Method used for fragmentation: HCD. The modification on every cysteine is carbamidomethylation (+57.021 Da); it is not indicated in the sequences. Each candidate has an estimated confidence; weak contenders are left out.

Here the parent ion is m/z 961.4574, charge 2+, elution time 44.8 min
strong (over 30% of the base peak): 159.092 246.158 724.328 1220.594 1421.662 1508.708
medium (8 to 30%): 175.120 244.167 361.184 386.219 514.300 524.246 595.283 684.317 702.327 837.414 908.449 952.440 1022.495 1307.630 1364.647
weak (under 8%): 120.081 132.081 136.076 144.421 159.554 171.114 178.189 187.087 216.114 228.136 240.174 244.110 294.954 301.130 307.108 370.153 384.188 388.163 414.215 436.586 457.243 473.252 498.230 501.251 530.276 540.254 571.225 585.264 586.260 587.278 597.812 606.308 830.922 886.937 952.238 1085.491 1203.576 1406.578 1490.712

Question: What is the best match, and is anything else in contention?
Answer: IGGWSGGSPTNAIEAYDAR
Confidence: very strong

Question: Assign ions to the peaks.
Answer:
Y immonium 136.076
W immonium 159.092
b2 171.114
y1 175.120
int(GW-CO) 216.114
b3 228.136
int(GW) 244.110
y2 246.158
int(GGW) 301.130
y3 361.184
int(PTNA) 384.188
a4 386.219
int(GGWS) 388.163
b4 414.215
a5 473.252
b5 501.251
y4 524.246
b6-H2O 540.254
y5 595.283
b8-H2O 684.317
b8 702.327
y6 724.328
y7 837.414
y8 908.449
y9 1022.495
b12 1085.491
y11-NH3 1203.576
y11 1220.594
y12 1307.630
y13 1364.647
y14 1421.662
y15-H2O 1490.712
y15 1508.708

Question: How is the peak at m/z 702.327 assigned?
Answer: m/z 702.327 corresponds to b8, i.e. the first 8 residues (IGGWSGGS), charge 1+.

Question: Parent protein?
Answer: Kelch-like protein 10 (KLHL10, Q6JEL2), residues 296 to 314.